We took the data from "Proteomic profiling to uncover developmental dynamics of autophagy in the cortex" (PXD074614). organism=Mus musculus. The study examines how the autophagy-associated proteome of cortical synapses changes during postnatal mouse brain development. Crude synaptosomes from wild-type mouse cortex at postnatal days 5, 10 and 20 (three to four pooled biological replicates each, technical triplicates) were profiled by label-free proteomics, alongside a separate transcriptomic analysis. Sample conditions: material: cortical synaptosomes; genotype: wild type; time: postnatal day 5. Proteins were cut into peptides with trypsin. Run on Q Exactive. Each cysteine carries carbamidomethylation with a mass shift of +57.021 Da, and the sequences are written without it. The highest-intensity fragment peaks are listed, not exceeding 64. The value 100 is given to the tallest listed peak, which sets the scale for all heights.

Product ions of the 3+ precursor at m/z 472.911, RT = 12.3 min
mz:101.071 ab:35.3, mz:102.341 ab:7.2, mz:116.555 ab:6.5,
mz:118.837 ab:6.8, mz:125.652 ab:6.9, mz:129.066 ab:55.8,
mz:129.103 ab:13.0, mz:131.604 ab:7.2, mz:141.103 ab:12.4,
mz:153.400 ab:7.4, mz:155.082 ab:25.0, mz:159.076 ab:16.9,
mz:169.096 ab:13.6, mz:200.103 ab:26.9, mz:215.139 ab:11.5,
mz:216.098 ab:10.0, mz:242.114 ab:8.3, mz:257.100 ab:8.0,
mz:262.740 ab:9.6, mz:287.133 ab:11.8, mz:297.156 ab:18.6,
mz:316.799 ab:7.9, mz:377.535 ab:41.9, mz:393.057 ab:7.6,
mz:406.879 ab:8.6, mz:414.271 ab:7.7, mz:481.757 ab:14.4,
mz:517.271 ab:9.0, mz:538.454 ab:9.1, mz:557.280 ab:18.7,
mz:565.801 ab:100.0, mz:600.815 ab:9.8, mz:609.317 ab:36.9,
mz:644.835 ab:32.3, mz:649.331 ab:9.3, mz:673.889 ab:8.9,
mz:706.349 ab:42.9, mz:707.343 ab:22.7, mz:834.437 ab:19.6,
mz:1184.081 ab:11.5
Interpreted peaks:
y6	649.33
y7	706.35
y8	834.44
y9^2	481.76
y10^2	517.27
y11^2	565.80
y12^2	609.32
y13^2	644.84
b2	129.07
b3	200.10
b4	287.13
y11-17^2	557.28
a2	101.07
PA-28 internal	141.10
AS internal	159.08
PA internal	169.10
PAQ internal	297.16
Suggested sequence: GAASPAQKGTSNATR, almost certain
Share of listed intensity explained: 64%
Bond coverage: 8 of 14
Neutral mass: 1415.711 Da
Order taken from the database: G1-A2, T10-R15